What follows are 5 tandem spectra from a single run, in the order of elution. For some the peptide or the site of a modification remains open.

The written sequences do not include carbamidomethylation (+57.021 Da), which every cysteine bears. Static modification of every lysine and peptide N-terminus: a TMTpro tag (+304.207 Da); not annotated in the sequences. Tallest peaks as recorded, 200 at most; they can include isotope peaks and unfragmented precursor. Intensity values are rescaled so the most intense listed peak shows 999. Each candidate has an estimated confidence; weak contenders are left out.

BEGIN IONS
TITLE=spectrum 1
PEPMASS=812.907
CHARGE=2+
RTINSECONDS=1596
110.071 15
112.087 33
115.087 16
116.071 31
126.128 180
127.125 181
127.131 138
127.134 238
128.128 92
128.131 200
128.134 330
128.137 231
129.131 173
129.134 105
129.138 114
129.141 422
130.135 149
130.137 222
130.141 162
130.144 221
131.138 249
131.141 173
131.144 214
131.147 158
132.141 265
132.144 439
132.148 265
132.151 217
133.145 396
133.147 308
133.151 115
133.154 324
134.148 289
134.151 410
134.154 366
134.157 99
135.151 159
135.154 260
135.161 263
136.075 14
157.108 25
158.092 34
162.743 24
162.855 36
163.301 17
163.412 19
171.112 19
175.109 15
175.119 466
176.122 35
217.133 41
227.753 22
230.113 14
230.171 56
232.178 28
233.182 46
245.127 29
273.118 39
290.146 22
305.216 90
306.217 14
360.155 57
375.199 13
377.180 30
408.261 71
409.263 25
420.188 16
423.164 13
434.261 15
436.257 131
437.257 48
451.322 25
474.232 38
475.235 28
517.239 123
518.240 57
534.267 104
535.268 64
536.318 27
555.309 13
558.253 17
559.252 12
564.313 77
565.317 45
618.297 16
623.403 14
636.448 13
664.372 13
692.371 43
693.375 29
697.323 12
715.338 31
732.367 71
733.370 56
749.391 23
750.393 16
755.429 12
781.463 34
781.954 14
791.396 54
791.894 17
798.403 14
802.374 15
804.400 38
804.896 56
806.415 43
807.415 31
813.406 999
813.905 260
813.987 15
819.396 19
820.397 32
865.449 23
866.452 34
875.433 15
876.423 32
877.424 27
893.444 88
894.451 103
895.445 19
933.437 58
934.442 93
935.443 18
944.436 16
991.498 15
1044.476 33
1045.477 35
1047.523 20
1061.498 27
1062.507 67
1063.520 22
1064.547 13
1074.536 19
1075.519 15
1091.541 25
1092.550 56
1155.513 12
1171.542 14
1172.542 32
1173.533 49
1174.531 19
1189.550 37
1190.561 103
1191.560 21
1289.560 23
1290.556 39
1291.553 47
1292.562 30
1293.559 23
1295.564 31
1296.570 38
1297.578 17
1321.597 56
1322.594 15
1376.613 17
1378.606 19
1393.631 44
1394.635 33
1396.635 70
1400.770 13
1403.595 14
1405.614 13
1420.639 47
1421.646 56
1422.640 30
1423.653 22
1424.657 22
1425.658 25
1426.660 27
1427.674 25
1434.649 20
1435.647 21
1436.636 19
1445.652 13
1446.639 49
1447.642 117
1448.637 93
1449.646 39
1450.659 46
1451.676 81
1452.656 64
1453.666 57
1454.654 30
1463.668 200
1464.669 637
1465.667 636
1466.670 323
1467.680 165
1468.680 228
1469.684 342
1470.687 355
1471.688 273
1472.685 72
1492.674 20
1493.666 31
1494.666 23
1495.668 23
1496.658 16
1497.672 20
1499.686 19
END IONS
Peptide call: MQQGGSPTPFDR
Posterior probability: 99%
Protein's organism: Homo sapiens
Fragment assignments: y1 at 175.12, reporter at 132.14, reporter at 129.14, reporter at 134.15, reporter at 133.15, reporter at 134.15, reporter at 128.13, reporter at 133.15, reporter at 133.15, reporter at 134.15, reporter at 132.14, reporter at 132.15, reporter at 135.16, reporter at 135.15, reporter at 131.14, reporter at 127.13, reporter at 128.14, reporter at 130.14, reporter at 130.14, reporter at 132.15, reporter at 131.14, reporter at 128.13, reporter at 127.13, reporter at 126.13, reporter at 131.14, reporter at 129.13, reporter at 130.14, reporter at 135.15, reporter at 131.15, reporter at 130.14, reporter at 127.13, b1 at 436.26, y4-NH3 at 517.24, reporter at 133.15, reporter at 129.14, reporter at 129.13, y4 at 534.27, reporter at 134.16, reporter at 128.13, tag ion at 305.22, b6 at 893.44, b2 at 564.31, y6 at 732.37, a1 at 408.26, y4 13C at 535.27, y9 at 933.44, int. PFD at 360.16, y4-NH3 13C at 518.24, precursor-NH3^2+ 13C at 804.90, y6 13C at 733.37, b1 13C at 437.26, b2 13C at 565.32, b3 at 692.37, b5 at 806.42, y2-NH3 at 273.12, precursor-NH3^2+ at 804.40, y11 at 1189.55, y1 13C at 176.12, y10-NH3 13C at 1045.48, y1-NH3 at 158.09, imm. R-NH3 at 112.09, y10-NH3 at 1044.48, y11-NH3 at 1172.54, y8 at 876.42, b5 13C at 807.42, y6-NH3 at 715.34, b3 13C at 693.38, y10 at 1061.50, a2 at 536.32, y8 13C at 877.42, b8 at 1091.54, y1-H2O at 157.11, a1 13C at 409.26, a6 at 865.45, b4 at 749.39, y2 at 290.15, y7 at 819.40, int. PTPFD at 558.25, y3-NH3 at 420.19, b4 13C at 750.39, y7-NH3 at 802.37, b6-H2O at 875.43, tag ion 13C at 306.22, y11-H2O at 1171.54, a3 at 664.37, int. PTPFD 13C at 559.25

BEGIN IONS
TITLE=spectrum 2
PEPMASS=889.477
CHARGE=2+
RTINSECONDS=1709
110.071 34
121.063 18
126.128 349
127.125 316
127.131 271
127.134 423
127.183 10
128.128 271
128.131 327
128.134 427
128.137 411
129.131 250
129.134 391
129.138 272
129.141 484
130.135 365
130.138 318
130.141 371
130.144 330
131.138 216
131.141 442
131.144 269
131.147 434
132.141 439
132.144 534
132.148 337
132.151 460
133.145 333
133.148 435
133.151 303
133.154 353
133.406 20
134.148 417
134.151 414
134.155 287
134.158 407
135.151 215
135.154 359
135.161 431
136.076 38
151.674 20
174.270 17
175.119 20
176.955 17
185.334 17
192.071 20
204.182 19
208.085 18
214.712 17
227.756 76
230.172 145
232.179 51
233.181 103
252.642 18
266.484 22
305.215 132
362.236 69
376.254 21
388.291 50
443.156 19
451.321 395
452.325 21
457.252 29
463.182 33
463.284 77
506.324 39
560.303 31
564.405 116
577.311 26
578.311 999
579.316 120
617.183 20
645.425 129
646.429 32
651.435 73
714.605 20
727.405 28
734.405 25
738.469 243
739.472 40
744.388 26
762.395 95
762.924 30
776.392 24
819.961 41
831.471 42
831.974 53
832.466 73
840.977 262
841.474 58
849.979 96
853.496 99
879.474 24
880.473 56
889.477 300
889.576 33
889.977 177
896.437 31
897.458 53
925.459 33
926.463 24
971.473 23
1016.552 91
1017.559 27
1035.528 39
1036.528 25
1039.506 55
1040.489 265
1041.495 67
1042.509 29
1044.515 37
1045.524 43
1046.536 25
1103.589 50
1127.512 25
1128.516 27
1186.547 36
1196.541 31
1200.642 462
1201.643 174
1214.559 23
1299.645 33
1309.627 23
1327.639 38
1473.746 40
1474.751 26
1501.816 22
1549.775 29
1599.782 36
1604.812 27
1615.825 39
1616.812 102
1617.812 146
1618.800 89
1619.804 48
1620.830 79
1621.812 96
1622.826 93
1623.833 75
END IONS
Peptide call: GTDPSYDSSLK
Posterior probability: 99%
Protein's organism: Homo sapiens
Fragment assignments: b3 at 578.31, reporter at 132.14, reporter at 129.14, y8 at 1200.64, reporter at 132.15, reporter at 131.14, reporter at 132.14, reporter at 133.15, reporter at 131.15, reporter at 135.16, reporter at 128.13, reporter at 127.13, reporter at 134.15, reporter at 134.15, reporter at 128.14, reporter at 134.16, y1 at 451.32, reporter at 129.13, reporter at 130.14, reporter at 130.14, reporter at 135.15, reporter at 133.15, reporter at 126.13, reporter at 132.15, reporter at 133.15, reporter at 130.14, reporter at 128.13, reporter at 130.14, reporter at 127.13, reporter at 133.15, precursor^2+ at 889.48, reporter at 134.16, reporter at 129.14, reporter at 128.13, reporter at 127.13, reporter at 131.14, b7 at 1040.49, reporter at 129.13, y4 at 738.47, reporter at 131.14, reporter at 135.15, precursor^2+ 13C at 889.98, y8 13C at 1201.64, tag ion at 305.22, b3 13C at 579.32, y2 at 564.41, y5 at 853.50, b5 at 762.40, y6 at 1016.55, b2 at 463.28, y3 at 651.44, b1 at 362.24, b7 13C at 1041.50, precursor-H2O^2+ at 880.47, y7 at 1103.59, y4 13C at 739.47, imm. Y at 136.08, b10 at 1327.64, b6 at 925.46, a10 at 1299.65, int. DPSY at 463.18, b3-H2O at 560.30, b9-H2O at 1196.54, y6 13C at 1017.56, b8 13C at 1128.52, b5-H2O at 744.39, b8 at 1127.51, a5 at 734.41, b6 13C at 926.46, b10-H2O at 1309.63, b9 at 1214.56, y1 13C at 452.33

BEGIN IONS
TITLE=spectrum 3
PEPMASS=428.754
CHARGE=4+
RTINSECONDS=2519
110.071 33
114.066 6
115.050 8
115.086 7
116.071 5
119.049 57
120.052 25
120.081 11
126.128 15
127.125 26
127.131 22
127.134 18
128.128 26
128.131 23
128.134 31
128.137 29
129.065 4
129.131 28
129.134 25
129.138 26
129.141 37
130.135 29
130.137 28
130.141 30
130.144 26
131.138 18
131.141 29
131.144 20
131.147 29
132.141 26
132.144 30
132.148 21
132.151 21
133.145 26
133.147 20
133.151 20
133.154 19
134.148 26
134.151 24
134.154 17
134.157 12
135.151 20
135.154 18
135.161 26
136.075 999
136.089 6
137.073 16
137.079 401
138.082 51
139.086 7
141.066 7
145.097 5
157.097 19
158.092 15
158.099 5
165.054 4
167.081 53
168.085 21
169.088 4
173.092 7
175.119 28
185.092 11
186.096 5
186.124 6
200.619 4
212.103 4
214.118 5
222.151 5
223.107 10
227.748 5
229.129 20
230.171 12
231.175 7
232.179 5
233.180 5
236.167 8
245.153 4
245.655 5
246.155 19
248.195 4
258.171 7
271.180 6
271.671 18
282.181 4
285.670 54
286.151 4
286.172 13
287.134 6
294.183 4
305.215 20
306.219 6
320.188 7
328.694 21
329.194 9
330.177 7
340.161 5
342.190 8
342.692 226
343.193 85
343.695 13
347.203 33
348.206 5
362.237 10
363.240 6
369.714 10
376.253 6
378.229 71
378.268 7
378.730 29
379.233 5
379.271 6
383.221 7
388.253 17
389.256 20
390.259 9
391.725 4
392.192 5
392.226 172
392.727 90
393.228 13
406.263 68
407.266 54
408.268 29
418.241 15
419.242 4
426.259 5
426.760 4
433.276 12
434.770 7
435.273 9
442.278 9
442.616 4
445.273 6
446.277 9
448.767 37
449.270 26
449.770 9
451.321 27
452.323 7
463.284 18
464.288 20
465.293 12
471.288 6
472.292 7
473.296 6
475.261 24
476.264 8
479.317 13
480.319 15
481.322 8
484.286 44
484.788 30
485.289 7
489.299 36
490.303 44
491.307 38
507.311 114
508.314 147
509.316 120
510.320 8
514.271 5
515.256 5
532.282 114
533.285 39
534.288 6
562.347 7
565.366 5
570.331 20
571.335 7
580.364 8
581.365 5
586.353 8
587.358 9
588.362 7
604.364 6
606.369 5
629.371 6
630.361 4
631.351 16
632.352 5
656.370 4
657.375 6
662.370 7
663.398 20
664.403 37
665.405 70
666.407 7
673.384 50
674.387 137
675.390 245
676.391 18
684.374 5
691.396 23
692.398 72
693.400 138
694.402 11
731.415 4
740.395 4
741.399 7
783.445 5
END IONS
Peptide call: AGHNVIALVGGATAR as its M+1 isotope
Posterior probability: 99%
Protein's organism: Homo sapiens
Fragment assignments: b4^2+ at 342.69, b5^2+ at 392.23, b12-NH3^2+ at 674.39, y6 at 532.28, b5^2+ 13C at 392.73, b4^2+ 13C at 343.19, b3^2+ at 285.67, b7^2+ at 484.29, y6 13C at 533.29, b6^2+ at 448.77, reporter at 129.14, imm. H at 110.07, y3 at 347.20, reporter at 128.13, reporter at 130.14, reporter at 132.14, b7^2+ 13C at 484.79, reporter at 130.14, reporter at 128.14, reporter at 131.14, reporter at 131.15, reporter at 129.13, y1 at 175.12, reporter at 130.14, reporter at 133.15, reporter at 127.13, b6^2+ 13C at 449.27, reporter at 130.14, reporter at 128.13, reporter at 135.16, reporter at 129.14, reporter at 134.15, reporter at 132.14, reporter at 129.13, y5 at 475.26, reporter at 134.15, reporter at 128.13, reporter at 127.13, reporter at 132.15, reporter at 132.15, tag ion at 305.22, b3 at 570.33, y2-NH3 at 229.13, reporter at 131.14, reporter at 135.15, reporter at 133.15, reporter at 133.15, reporter at 133.15, y2 at 246.16, reporter at 135.15, reporter at 131.14, reporter at 127.13, reporter at 134.15, y7 at 631.35, y4 at 418.24, y1-NH3 at 158.09, reporter at 126.13, b5^2+ 13C2 at 393.23, y12^4+ at 286.17, b4^2+ 13C2 at 343.70, reporter at 134.16, b2 at 433.28, b6^2+ 13C2 at 449.77, y3-H2O at 329.19, y5 13C at 476.26, b7^2+ 13C2 at 485.29, y3-NH3 at 330.18, b5-H2O^2+ at 383.22, b3 13C at 571.34, b1 at 376.25, tag ion 13C at 306.22, int. GGAT at 287.13, y6 13C2 at 534.29, b5 at 783.45, y7 13C at 632.35, int. VGG at 214.12, y6-H2O at 514.27, y3 13C at 348.21, y6-NH3 at 515.26, b4 at 684.37, y4 13C at 419.24, y4-H2O^2+ at 200.62

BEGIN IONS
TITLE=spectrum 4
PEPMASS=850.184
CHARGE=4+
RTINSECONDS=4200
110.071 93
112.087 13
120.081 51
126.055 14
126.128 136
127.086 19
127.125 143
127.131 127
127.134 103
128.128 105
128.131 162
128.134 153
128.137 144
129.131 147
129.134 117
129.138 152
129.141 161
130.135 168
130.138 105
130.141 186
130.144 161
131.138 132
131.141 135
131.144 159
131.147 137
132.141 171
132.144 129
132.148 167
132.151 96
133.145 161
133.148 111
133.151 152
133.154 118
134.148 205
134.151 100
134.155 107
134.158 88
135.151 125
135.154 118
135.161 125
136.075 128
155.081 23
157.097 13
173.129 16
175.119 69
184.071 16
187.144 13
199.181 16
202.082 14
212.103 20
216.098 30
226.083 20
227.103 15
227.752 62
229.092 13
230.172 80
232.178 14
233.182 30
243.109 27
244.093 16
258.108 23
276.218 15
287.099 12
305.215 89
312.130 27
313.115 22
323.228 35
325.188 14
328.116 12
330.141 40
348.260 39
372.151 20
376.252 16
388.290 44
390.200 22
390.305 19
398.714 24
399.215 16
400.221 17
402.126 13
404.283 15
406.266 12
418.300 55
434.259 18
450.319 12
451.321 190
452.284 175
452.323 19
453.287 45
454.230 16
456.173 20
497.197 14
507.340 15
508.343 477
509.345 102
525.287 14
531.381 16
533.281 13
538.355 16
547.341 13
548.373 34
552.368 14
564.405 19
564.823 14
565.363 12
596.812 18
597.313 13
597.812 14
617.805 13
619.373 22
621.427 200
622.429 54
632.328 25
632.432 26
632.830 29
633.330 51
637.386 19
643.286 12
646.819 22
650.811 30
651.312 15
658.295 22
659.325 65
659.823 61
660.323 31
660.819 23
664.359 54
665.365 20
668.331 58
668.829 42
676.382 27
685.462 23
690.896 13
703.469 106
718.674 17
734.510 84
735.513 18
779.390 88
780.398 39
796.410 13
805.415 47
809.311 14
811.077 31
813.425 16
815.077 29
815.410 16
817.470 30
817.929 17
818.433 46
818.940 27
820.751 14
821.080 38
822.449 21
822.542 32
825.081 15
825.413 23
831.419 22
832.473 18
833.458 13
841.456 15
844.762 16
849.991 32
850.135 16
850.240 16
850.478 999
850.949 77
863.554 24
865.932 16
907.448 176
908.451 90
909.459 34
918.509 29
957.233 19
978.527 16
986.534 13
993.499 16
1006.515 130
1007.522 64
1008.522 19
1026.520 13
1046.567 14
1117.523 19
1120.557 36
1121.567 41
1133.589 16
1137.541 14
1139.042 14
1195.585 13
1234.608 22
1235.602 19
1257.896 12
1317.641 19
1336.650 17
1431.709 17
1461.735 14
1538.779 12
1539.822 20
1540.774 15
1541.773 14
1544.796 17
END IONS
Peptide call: FPDDQVNNTIQNGGGDDLSNQELIGK as its M+1 isotope
Posterior probability: 50%
Next best: FPDDQVNNTIQN(deam)GGGDDLSNQELIGK - 35%
Either deamidation, or the instrument picked a heavier isotope.
Fragment assignments for the first candidate: y2 at 508.34, reporter at 134.15, y3 at 621.43, y1 at 451.32, reporter at 130.14, b5 at 907.45, b1 at 452.28, reporter at 132.14, reporter at 130.14, reporter at 132.15, reporter at 128.13, reporter at 129.14, reporter at 130.14, reporter at 133.15, reporter at 131.14, reporter at 128.13, reporter at 133.15, reporter at 129.14, reporter at 129.13, reporter at 128.14, reporter at 127.13, reporter at 131.15, reporter at 126.13, reporter at 131.14, reporter at 131.14, b6 at 1006.52, reporter at 132.14, reporter at 127.13, reporter at 135.15, reporter at 135.16, reporter at 135.15, reporter at 133.15, reporter at 129.13, reporter at 133.15, reporter at 134.16, reporter at 130.14, reporter at 128.13, reporter at 127.13, y2 13C at 509.35, reporter at 134.15, reporter at 132.15, b5 13C at 908.45, tag ion at 305.22, reporter at 134.16, b4 at 779.39, y4 at 734.51, b6 13C at 1007.52, b3 at 664.36, y3 13C at 622.43, imm. F at 120.08, b1 13C at 453.29, b7 13C at 1121.57, int. NNT at 330.14, b4 13C at 780.40, b7 at 1120.56, b5 13C2 at 909.46, int. NT at 216.10, int. NNT-H2O at 312.13, int. QN at 243.11, y5 at 863.55, int. QE at 258.11, b8 at 1234.61, b3 13C at 665.37, int. PDDQ at 456.17, int. NQE at 372.15, y1 13C at 452.32, b9-H2O at 1317.64, b8 13C at 1235.60, b6 13C2 at 1008.52, y4 13C at 735.51, b10-NH3 at 1431.71, int. DQ at 244.09, a6 at 978.53, int. SN-H2O at 184.07, int. SN at 202.08, int. NN at 229.09, int. GGGD at 287.10, int. PDD at 328.12

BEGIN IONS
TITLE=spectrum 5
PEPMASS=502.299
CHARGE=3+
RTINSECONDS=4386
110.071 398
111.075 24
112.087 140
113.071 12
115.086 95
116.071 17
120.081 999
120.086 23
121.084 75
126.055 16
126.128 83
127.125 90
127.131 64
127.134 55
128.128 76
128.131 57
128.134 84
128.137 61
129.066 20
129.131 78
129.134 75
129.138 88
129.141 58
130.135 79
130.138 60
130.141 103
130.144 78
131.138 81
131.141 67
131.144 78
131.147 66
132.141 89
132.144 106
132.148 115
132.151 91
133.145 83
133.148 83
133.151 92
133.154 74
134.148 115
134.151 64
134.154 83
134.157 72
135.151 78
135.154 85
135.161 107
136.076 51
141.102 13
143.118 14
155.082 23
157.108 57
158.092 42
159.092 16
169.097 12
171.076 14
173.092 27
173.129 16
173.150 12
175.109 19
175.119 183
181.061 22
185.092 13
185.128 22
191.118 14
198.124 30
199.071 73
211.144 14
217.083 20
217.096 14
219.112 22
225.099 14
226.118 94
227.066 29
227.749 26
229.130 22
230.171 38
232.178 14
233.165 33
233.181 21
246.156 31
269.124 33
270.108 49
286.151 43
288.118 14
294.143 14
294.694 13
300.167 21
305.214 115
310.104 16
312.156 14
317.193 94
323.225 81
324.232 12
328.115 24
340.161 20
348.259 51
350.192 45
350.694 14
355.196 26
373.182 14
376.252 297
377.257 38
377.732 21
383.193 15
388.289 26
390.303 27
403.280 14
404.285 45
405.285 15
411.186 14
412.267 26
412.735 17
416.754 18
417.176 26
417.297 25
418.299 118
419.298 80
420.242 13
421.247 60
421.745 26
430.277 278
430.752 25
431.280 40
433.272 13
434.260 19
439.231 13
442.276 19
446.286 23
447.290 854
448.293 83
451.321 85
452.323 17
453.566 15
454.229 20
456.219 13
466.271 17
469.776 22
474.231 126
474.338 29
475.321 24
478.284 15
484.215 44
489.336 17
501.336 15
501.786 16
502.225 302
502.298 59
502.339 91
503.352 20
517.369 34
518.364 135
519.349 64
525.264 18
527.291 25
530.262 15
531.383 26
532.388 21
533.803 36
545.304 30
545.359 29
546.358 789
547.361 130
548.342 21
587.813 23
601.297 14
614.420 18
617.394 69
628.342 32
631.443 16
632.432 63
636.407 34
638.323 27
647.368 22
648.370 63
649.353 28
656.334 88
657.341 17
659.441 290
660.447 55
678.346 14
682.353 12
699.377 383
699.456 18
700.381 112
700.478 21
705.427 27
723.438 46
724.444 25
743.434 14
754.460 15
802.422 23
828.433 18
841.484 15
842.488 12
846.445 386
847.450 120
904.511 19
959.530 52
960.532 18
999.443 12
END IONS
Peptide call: AAVLFAT(-h2o)DIAAR
Posterior probability: 85%
Next best: AAVLFATD(-h2o)IAAR - 5%
The fragments leave the site open.
Protein's organism: Homo sapiens
Fragment assignments for the first candidate: imm. F at 120.08, b2 at 447.29, b3 at 546.36, y8 at 846.45, y7 at 699.38, b1 at 376.25, b4 at 659.44, y4 at 430.28, y1 at 175.12, imm. R-NH3 at 112.09, a3 at 518.36, b3 13C at 547.36, y8 13C at 847.45, reporter at 132.15, tag ion at 305.21, reporter at 134.15, y7 13C at 700.38, reporter at 135.16, reporter at 132.14, reporter at 130.14, y3 at 317.19, reporter at 133.15, reporter at 132.15, reporter at 127.13, reporter at 132.14, reporter at 129.14, reporter at 135.15, reporter at 128.13, reporter at 126.13, reporter at 133.15, reporter at 133.15, b2 13C at 448.29, reporter at 134.15, reporter at 131.14, reporter at 130.14, reporter at 130.14, reporter at 129.13, reporter at 131.14, reporter at 135.15, reporter at 128.13, imm. F 13C at 121.08, reporter at 129.13, reporter at 133.15, int. T(-h2o)D at 199.07, reporter at 134.16, reporter at 131.14, reporter at 131.15, reporter at 127.13, reporter at 134.15, reporter at 128.14, reporter at 130.14, precursor^3+ at 502.30, reporter at 129.14, y1-H2O at 157.11, reporter at 128.13, b4 13C at 660.45, reporter at 127.13, y9 at 959.53, a1 at 348.26, int. AT(-h2o)D at 270.11, y7^2+ at 350.19, y1-NH3 at 158.09, y4 13C at 431.28, b1 13C at 377.26, y6 at 628.34, y2 at 246.16, y5 at 545.30, int. FAT(-h2o)D at 417.18, y4-H2O at 412.27, y5-H2O at 527.29, int. AT(-h2o) at 155.08, y2-NH3 at 229.13, int. FA at 219.11, int. T(-h2o)D-H2O at 181.06, int. IA at 185.13, y3-NH3 at 300.17, y8-H2O at 828.43, y9 13C at 960.53, a4 at 631.44, int. AT(-h2o)DI at 383.19, int. T(-h2o)D-CO at 171.08, int. T(-h2o)DI at 312.16, int. T(-h2o)DI-H2O at 294.14, int. FA-CO at 191.12, y7^2+ 13C at 350.69, y7-NH3 at 682.35

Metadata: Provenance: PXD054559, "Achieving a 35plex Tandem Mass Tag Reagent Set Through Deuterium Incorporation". Sample organism: Homo sapiens. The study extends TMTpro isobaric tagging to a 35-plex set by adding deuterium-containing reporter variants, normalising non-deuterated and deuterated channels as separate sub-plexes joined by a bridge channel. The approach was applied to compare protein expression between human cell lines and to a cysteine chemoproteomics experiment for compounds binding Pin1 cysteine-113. Recorded for this sample: material: cells. The proteins had been digested by trypsin. Which fragmentation method? HCD.